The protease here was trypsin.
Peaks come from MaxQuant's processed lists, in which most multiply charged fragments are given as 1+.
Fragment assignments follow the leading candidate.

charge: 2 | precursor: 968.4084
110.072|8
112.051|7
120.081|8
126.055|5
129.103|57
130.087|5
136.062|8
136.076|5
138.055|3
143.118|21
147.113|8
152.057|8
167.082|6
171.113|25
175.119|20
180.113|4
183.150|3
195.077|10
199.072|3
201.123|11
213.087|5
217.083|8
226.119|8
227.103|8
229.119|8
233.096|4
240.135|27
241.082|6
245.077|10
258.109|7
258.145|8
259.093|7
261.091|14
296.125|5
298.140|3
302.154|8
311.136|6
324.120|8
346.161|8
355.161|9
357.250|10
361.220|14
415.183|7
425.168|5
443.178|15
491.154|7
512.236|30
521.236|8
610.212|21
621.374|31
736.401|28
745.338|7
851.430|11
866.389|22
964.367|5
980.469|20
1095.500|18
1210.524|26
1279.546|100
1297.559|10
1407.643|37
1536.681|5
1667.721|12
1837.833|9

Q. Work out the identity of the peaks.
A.
175.12 y1+
361.22 y3+
621.37 y5+
736.40 y6+
851.43 y7+
980.47 y8+
1095.50 y9+
1210.52 y10+
171.11 b2+
302.15 b3+
1279.55 y11-H3PO4+
1407.64 y12-H3PO4+
1536.68 y13-H3PO4+
1667.72 y14-H3PO4+
143.12 a2+
201.12 int. LS
217.08 int. DE-CO
233.10 int. ME-CO
240.14 int. EK-H2O
245.08 int. DE
258.15 int. EK
261.09 int. ME
120.08 immonium F

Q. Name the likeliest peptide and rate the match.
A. AVMEKS(ph)DDEDDFLSVR
Match confidence: 99%
Other possibilities: none in contention

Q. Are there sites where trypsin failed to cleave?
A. 1 missed: after K5.